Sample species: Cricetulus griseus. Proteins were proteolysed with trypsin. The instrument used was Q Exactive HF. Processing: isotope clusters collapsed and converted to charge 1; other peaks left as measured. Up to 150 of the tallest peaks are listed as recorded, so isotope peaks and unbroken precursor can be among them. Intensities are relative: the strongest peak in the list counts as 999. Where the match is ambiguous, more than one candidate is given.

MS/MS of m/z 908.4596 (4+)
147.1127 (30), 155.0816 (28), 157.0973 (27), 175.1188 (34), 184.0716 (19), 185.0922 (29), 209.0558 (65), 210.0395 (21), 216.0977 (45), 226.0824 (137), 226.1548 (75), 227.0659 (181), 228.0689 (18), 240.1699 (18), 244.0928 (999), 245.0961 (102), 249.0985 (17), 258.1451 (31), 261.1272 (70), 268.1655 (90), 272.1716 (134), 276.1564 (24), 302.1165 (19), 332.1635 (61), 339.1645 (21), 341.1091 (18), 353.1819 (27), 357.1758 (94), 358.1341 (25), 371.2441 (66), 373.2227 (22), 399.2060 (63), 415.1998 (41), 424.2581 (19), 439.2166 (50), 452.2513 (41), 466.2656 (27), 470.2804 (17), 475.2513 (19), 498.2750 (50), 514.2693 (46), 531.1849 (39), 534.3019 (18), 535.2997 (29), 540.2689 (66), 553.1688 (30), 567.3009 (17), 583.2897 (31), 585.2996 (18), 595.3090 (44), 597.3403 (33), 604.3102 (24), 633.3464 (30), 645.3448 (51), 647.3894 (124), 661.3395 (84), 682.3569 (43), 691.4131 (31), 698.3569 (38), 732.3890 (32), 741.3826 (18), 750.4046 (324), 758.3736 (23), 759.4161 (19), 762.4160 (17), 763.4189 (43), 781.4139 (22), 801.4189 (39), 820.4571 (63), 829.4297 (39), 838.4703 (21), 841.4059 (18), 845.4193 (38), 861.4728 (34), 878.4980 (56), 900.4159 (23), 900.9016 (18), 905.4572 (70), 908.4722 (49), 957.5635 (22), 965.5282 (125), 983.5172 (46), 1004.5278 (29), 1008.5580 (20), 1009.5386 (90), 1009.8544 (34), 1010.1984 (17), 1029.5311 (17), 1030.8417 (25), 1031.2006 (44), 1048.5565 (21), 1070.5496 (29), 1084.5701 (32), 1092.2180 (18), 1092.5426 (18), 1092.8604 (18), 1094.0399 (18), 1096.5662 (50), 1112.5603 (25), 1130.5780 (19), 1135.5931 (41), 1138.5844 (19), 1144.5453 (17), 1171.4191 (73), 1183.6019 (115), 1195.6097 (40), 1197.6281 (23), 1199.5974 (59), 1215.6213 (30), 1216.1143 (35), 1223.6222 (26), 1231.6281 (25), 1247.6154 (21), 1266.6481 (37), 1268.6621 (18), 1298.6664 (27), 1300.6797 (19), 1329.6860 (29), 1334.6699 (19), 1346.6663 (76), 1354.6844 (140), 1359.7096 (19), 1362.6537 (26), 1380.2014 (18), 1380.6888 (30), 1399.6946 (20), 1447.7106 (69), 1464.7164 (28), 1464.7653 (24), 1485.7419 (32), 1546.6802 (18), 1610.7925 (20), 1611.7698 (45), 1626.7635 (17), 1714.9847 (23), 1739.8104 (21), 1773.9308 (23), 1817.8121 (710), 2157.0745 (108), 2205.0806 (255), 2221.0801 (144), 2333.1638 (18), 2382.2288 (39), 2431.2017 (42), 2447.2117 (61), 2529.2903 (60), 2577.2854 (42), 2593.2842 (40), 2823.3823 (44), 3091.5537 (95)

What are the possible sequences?
DQIPSPGLM[+15.9949]VFPKPPSALEYTYSMSKPLTYEK
ID confidence: 95%

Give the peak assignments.
y1 (147.1127) | y2 (276.1564) | y3 (439.2166) | y4 (540.2689) | y6 (750.4046) | y7 (878.4980) | y8 (965.5282) | y9 (1096.5662) | y10 (1183.6019) | y11 (1346.6663) | y12 (1447.7106) | y13 (1610.7925) | y14 (1739.8104) | y19 (2205.0806) | y20 (2333.1638) | y21++ (1215.6213) | y22 (2577.2854) | y24 (2823.3823) | y27+++ (1030.8417) | y29+++ (1092.2180) | b2 (244.0928) | b3 (357.1758) | b12 (1298.6664) | b28 (3091.5537) | b28+++ (1031.2006) | y2-H2O (258.1451) | y6-H2O (732.3890) | y7-NH3 (861.4728) | y10-H2O++ (583.2897) | y19-H2O++ (1094.0399) | y23-H2O++ (1329.6860) | b2-H2O (226.0824) | b2-NH3 (227.0659) | b3-H2O (339.1645) | b22-NH3 (2431.2017) | a2 (216.0977) | int. PG (155.0816) | int. PS-CO (157.0973) | int. PS (185.0922) | int. PK (226.1548) | int. LM[+15.9949] (261.1272) | int. PGL (268.1655) | int. PPSA (353.1819) | int. FPK (373.2227) | int. PGLM[+15.9949] (415.1998) | int. PSPGL (452.2513) | int. PPSAL (466.2656) | int. PLTY (475.2513) | int. PGLM[+15.9949]V (514.2693) | int. PPSALE (595.3090) | int. PGLM[+15.9949]VF (661.3395) | b2-NH3 isotope (228.0689) | b2 isotope (245.0961) | y21++ isotope (1216.1143)

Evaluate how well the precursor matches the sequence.
The theoretical m/z is 908.4582, which gives an error of +1.5 ppm.

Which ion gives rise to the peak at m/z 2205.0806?
That peak, m/z 2205.0806, is y19: the last 19 residues (PPSALEYTYSMSKPLTYEK), charge 1+.